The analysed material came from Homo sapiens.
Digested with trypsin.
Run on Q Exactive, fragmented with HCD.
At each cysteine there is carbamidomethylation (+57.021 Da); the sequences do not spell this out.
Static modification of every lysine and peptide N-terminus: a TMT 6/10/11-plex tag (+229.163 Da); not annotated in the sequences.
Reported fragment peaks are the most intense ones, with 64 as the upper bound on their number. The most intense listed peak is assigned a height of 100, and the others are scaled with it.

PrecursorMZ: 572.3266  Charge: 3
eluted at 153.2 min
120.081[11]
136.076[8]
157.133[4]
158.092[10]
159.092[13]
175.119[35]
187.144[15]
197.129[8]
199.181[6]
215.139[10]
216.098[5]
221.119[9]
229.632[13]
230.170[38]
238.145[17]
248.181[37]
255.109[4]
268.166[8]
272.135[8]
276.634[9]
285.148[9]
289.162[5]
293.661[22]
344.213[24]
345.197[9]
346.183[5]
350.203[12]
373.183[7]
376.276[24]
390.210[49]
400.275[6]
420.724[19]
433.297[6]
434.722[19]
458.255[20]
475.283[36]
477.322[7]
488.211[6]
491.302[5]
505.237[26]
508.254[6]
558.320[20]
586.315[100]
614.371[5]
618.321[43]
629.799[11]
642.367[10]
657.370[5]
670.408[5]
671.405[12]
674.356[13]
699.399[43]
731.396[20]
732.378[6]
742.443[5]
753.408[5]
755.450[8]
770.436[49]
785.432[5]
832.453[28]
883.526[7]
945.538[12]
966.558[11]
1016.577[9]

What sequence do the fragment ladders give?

At charge 3+, a precursor m/z of 572.3266 gives a neutral mass of 1713.958 Da.

Here is the y series, read from the C-terminus and starting from water plus a proton (19.018):
y1 175.119: +156.101 = R
y2 289.162: +114.043 = N
y3 390.210: +101.048 = T
y4 505.237: +115.027 = D
y5 618.321: +113.084 = L/I
y7 832.453: +214.132 = possibly L/I + T
y8 945.538: +113.085 = L/I
y9 1016.577: +71.039 = A
MH+ exceeds the last y ion by 698.39, corresponding to a stretch that the mass alone does not identify

The b ladder begins at 1.007 (a proton) and is read from the N-terminus:
b1 344.213: +343.206 = N with the terminal +229.16
b2 458.255: +114.042 = N
b3 586.315: +128.060 = Q
b4 699.399: +113.084 = L/I
b5 770.436: +71.037 = A
b6 883.526: +113.090 = L/I

That gives NNQLAL[gap 214.132]LDTNR; these steps do not settle the rest. Read L as L or I.

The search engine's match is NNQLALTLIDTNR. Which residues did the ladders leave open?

TL accounts for the 214.132 gap (calc. 214.132).
The peptide's calculated mass is 1713.958 Da.

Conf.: confident
Ion assignments: {"158.092": "y1-NH3", "175.119": "y1", "187.144": "LT-CO internal", "197.129": "LT-H2O internal", "215.139": "LT internal", "216.098": "TN internal", "230.170": "intact tag", "272.135": "y2-NH3", "289.162": "y2", "344.213": "b1", "373.183": "y3-NH3", "390.210": "y3", "458.255": "b2", "488.211": "y4-NH3", "505.237": "y4", "558.320": "a3", "586.315": "b3", "618.321": "y5", "671.405": "a4", "699.399": "b4", "742.443": "a5", "753.408": "b5-NH3", "770.436": "b5", "832.453": "y7", "883.526": "b6", "945.538": "y8", "966.558": "b7-H2O", "1016.577": "y9"}